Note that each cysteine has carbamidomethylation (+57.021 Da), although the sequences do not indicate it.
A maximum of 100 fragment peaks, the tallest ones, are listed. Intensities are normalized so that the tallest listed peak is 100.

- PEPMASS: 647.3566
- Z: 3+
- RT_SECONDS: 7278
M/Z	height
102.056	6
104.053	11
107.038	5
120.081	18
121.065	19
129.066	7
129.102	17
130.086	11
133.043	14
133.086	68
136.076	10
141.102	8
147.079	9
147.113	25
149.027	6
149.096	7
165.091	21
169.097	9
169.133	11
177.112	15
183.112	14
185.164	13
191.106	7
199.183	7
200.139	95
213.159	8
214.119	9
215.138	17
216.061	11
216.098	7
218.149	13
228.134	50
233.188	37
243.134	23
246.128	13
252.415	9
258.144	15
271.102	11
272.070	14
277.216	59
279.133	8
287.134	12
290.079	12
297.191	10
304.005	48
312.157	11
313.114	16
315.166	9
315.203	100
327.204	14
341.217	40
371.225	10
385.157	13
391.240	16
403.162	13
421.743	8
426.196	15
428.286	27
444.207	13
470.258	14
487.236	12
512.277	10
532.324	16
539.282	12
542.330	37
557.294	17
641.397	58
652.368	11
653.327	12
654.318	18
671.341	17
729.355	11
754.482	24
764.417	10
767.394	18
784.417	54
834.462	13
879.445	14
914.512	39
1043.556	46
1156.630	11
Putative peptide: NLIESNLIECIVNLPAK
Certainty: 0.99
Modifications: only the fixed ones
Calculated monoisotopic mass: 1939.0448 Da
Precursor mass error: +1.6 ppm
Bond coverage: 15 of 16
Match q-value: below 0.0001
Peak identities: 147.113 = y1; 218.149 = y2; 315.203 = y3; 428.286 = y4; 542.330 = y5; 641.397 = y6; 754.482 = y7; 914.512 = y8; 1043.556 = y9; 1156.630 = y10; 228.134 = b2; 341.217 = b3; 470.258 = b4; 557.294 = b5; 671.341 = b6; 784.417 = b7; 129.102 = y1-H2O; 130.086 = y1-NH3; 297.191 = y3-H2O; 539.282 = b5-H2O; 653.327 = b6-H2O; 767.394 = b7-NH3; 200.139 = a2; 141.102 = internal PA-CO; 169.097 = internal PA; 185.164 = internal IV-CO; 213.159 = internal IV; 214.119 = internal VN; 215.138 = internal IE-CO; 243.134 = internal IE; 272.070 = internal EC-H2O; 290.079 = internal EC; 315.166 = internal SNL; 327.204 = internal IVN; 385.157 = internal IEC-H2O; 403.162 = internal IEC; 444.207 = internal IESN; 487.236 = internal CIVN; 102.056 = imm(E); 133.043 = imm(C(cam))

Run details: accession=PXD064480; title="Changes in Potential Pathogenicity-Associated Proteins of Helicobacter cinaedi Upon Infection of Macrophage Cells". In terms of species, the sample is from Helicobacter cinaedi CCUG 18818 = ATCC BAA-847. The protease here was trypsin. Mass spectrometer used: Q Exactive HF.